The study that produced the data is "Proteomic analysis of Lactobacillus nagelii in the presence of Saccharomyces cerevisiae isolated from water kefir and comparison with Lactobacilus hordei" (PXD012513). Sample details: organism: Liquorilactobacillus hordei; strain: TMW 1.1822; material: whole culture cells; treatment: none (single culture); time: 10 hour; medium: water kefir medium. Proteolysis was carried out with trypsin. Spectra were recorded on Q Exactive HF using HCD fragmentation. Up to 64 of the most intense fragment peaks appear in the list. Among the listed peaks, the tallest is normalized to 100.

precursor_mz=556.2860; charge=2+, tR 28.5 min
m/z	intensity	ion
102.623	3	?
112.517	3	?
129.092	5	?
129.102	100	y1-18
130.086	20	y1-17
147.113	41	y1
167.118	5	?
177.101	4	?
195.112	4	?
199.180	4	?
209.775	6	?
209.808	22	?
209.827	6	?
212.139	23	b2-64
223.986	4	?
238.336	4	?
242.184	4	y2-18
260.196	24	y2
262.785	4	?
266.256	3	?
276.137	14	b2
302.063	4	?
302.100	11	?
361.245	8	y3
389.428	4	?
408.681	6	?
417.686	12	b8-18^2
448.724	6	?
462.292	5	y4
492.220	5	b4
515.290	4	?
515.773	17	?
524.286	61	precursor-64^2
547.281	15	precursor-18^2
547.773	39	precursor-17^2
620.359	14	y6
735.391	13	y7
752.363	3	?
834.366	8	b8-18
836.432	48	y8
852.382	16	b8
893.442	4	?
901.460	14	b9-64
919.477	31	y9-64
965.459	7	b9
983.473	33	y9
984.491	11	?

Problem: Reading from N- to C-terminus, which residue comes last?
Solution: Lysine [K].

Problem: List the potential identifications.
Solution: KM[+15.9949]TDSATTLK, probability 0.99

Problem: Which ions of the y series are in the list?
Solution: y1, y2, y3, y4, y6, y7, y8 and y9.

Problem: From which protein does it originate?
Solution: L-lactate dehydrogenase (ldh, A0A3Q8CCF5, Liquorilactobacillus hordei), residues 299 to 308.